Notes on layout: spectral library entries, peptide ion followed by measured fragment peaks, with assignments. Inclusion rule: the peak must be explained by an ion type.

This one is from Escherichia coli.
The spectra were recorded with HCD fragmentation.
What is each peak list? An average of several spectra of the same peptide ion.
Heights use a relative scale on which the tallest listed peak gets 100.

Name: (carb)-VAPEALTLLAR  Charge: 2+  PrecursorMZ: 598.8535
115.087 40 a1
141.102 8 AP-CO internal
143.082 67 b1
169.097 8 AP internal
175.119 17 y1
199.108 42 PE-CO internal
214.119 16 b2
227.103 58 PE internal
246.156 9 y2
298.140 50 APE internal
359.240 12 y3
369.177 4 APEA internal
411.224 9 PEAL internal
472.324 16 y4
483.293 11 y9-H2O²⁺
492.298 71 y9²⁺
527.816 3 y10²⁺
573.372 53 y5
686.456 42 y6
757.492 100 y7
868.524 6 y8-H2O
886.535 60 y8
983.588 82 y9
1054.625 18 y10
Confidence: 0.99

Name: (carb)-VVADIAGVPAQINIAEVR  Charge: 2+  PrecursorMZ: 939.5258
143.082 6 b1
175.120 6 y1
214.156 2 a2
242.151 21 b2
274.189 6 y2
286.142 20 VAD internal
297.157 2 PAQ internal
300.157 2 ADI internal
313.189 10 b3
399.227 2 VADI internal
428.216 45 b4
474.271 3 y4
513.309 4 a5
541.301 24 b5
612.339 15 b6
637.371 2 PAQINI internal
669.361 11 b7
701.399 3 y6
814.485 2 y7
1093.610 2 y10-NH3
1110.633 100 y10
1209.703 4 y11
1266.725 21 y12
1337.763 14 y13
Confidence: 0.99

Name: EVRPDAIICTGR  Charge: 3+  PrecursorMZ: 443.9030
102.055 10 a1
158.092 12 y1-NH3
175.119 34 y1
201.124 13 a2
215.114 12 y2-NH3
232.141 8 y2
316.161 8 y3-NH3
333.188 20 y3
419.171 8 y4-NH3
436.198 100 y4
549.282 76 y5
579.290 28 b5-H2O
597.300 71 b5
640.338 6 a6
650.326 29 b6-H2O
668.336 75 b6
753.423 17 a7
763.414 11 b7-H2O
781.421 34 b7
Confidence: 0.99